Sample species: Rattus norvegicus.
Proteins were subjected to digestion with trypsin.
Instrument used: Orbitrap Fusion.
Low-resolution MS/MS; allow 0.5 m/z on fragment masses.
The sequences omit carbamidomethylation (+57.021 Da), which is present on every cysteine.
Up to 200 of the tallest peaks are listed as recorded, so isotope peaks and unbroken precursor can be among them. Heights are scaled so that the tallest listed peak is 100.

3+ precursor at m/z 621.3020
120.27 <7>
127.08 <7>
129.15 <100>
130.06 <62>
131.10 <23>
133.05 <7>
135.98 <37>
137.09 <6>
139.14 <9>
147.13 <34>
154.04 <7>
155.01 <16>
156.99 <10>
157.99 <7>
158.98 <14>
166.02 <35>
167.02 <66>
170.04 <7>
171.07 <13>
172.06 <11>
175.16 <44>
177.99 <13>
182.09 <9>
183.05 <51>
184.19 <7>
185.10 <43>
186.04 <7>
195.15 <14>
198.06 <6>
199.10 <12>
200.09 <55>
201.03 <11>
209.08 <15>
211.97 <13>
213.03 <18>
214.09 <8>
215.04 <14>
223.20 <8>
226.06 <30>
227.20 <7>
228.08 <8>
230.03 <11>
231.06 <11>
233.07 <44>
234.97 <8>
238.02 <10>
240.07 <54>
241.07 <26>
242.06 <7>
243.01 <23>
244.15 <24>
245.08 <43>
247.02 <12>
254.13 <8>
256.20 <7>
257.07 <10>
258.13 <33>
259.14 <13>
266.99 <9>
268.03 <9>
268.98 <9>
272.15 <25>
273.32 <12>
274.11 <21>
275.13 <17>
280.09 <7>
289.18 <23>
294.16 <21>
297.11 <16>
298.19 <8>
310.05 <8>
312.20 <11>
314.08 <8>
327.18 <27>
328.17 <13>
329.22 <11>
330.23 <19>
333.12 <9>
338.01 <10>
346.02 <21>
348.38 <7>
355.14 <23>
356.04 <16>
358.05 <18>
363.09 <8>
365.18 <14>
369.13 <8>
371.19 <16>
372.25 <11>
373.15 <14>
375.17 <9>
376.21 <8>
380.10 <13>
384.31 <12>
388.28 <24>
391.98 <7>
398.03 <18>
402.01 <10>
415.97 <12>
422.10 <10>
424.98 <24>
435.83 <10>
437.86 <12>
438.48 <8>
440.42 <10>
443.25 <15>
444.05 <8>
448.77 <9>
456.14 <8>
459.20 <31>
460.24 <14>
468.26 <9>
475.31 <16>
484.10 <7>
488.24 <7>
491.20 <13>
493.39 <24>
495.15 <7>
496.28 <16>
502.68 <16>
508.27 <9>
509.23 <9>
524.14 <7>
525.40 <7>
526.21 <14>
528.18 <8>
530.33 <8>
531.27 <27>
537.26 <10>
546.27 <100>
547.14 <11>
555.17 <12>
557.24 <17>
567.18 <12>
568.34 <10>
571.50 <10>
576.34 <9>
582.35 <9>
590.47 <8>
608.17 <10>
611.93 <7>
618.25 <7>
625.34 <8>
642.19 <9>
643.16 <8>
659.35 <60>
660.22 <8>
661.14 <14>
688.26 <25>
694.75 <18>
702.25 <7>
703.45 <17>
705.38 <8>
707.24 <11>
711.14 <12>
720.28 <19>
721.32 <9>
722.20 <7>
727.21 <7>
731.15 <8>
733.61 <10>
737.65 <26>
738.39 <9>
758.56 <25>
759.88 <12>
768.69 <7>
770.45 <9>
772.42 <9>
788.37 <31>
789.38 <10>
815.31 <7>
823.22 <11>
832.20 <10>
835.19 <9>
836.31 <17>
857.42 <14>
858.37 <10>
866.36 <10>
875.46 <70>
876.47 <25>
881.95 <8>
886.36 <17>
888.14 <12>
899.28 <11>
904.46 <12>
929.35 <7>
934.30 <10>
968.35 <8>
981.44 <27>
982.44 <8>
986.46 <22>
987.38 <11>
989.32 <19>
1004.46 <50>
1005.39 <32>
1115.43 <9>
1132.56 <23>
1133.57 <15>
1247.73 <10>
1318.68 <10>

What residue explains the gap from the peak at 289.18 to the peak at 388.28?
The difference is 99.10, which corresponds to valine (V), residue mass 99.07.

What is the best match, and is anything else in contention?
AQEQSADKESELSAVNR (firm, 99%)

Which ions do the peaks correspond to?
| m/z | ion |
|---|---|
| 175.16 | y1 |
| 182.09 | b2-H2O |
| 183.05 | b2-NH3 |
| 200.09 | b2 |
| 272.15 | y2-NH3 |
| 289.18 | y2 |
| 371.19 | y3-NH3 |
| 388.28 | y3 |
| 459.20 | y4 |
| 502.68 | y9++ |
| 526.21 | b5-H2O |
| 546.27 | y5 |
| 547.14 | y5 isotope |
| 659.35 | y6 |
| 660.22 | y6 isotope |
| 703.45 | y13++ |
| 788.37 | y7 |
| 789.38 | y7 isotope |
| 875.46 | y8 |
| 876.47 | y8 isotope |
| 1004.46 | y9 |
| 1005.39 | y9 isotope |
| 1132.56 | y10 |
| 1133.57 | y10 isotope |
| 1318.68 | y12 |

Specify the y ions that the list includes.
y1, y2, y3, y4, y5, y6, y7, y8, y9, y10, y12 and y13.

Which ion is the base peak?
m/z 546.27 is assigned as y5, that is, the last 5 residues (SAVNR), charge 1+.

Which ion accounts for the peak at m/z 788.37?
m/z 788.37 is y7: the last 7 residues (ELSAVNR), charge 1+.

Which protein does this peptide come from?
Rho GTPase-activating protein 21 (Arhgap21, A0A8I6GDA1), residues 1842 to 1858 (shared; other genes: 1).